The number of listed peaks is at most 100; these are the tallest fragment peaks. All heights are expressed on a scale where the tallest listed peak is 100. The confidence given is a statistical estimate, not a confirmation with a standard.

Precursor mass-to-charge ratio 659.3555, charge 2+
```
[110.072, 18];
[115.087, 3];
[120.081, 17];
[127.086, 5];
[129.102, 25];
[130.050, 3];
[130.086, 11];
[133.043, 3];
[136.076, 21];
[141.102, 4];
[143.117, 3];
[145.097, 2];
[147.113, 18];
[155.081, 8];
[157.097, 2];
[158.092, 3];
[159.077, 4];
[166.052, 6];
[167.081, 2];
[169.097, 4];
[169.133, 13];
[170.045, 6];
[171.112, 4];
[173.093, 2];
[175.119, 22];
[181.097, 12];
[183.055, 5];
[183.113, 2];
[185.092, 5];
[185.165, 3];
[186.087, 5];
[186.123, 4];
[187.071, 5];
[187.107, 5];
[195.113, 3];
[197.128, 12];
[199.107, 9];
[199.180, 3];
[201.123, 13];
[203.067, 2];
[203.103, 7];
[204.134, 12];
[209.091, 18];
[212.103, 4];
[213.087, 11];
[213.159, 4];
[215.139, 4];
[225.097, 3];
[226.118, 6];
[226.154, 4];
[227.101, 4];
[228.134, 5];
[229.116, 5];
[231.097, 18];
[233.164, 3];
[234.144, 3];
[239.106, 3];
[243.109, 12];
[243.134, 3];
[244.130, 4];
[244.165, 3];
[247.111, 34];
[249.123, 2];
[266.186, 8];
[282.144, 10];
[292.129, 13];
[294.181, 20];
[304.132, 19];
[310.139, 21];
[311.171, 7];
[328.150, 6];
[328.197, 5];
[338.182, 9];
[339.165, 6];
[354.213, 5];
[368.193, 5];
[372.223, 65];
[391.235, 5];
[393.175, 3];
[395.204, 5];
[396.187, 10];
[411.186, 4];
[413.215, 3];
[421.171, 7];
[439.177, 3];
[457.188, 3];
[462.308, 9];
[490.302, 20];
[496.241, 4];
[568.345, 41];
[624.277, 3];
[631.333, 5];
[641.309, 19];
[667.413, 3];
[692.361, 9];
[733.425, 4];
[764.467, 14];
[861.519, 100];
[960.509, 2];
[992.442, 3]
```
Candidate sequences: {"EPTEPPVPVPAGK": "99%"}
Monoisotopic mass: 1316.6976 Da
Error: -0.9 ppm
Matched intensity: 44%
Measured neutral mass: 1316.696 Da
Annotated peaks: 147.11 y1+ | 204.13 y2+ | 372.22 y4+ | 568.35 y6+ | 667.41 y7+ | 764.47 y8+ | 861.52 y9+ | 227.10 b2+ | 328.15 b3+ | 457.19 b4+ | 129.10 y1-H2O+ | 130.09 y1-NH3+ | 186.12 y2-H2O+ | 187.11 y2-NH3+ | 354.21 y4-H2O+ | 209.09 b2-H2O+ | 310.14 b3-H2O+ | 439.18 b4-H2O+ | 199.11 a2+ | 226.12 internal PAG | 294.18 internal PPV | 391.24 internal PPVP | 490.30 internal PPVPV

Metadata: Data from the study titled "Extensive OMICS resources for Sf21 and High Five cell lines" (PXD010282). Organisms in this study: Spodoptera frugiperda and Trichoplusia ni. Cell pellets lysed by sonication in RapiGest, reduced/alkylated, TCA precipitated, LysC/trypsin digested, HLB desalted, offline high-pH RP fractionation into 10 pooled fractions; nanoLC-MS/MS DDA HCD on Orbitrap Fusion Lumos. Experimental condition: strain: Sf21; material: cells; extract: tryptic peptides, high pH reversed-phase prefractionated; method: MaxQuant Andromeda peak list, HCD FTMS. Digestion of the proteins employed trypsin. Fragment m/z values are singly charged equivalents where a charge could be assigned, and as recorded otherwise.